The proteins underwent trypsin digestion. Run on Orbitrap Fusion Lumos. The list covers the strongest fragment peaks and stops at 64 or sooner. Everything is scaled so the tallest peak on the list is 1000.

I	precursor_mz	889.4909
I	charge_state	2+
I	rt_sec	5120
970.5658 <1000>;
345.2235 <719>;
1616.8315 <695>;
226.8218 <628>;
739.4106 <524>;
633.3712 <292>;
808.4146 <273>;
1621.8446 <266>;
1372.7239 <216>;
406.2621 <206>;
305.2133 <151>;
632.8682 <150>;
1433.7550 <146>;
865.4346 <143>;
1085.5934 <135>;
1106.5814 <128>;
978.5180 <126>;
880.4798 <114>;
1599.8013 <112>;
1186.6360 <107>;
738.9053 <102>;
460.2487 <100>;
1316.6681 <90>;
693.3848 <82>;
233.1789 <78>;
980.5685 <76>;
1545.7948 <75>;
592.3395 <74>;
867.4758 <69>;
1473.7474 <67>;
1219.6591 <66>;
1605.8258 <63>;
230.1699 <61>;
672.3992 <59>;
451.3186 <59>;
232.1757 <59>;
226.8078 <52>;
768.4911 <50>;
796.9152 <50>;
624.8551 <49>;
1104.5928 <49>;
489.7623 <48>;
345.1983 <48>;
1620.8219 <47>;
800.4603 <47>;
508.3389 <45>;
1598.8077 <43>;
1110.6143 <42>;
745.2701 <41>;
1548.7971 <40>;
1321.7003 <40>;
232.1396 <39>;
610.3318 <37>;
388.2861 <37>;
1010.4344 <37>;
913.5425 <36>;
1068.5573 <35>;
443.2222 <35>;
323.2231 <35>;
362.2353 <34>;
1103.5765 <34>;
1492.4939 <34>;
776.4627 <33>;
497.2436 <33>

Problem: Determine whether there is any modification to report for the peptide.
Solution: Yes; a TMTpro tag on the N-terminus and deamidation on N4.

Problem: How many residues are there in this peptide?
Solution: Residue count: 13.

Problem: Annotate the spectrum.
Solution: 232.1396 (y2); 345.2235 (y3); 460.2487 (y4); 672.3992 (y6); 800.4603 (y7); 913.5425 (y8); 970.5658 (y9); 1085.5934 (y10); 1186.6360 (y11); 1372.7239 (y12); 406.2621 (b1); 592.3395 (b2); 693.3848 (b3); 808.4146 (b4); 865.4346 (b5); 978.5180 (b6); 1106.5814 (b7); 1219.6591 (b8); 1433.7550 (b10); 443.2222 (y4-NH3); 1068.5573 (y10-NH3); 880.4798 (precursor-H2O^2); 305.2133 (intact tag)

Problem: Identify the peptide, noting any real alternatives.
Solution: (tmtpro)-TWTN(deam)GLQLVDLGR (near certain)

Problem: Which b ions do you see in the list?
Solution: b1, b2, b3, b4, b5, b6, b7, b8 and b10.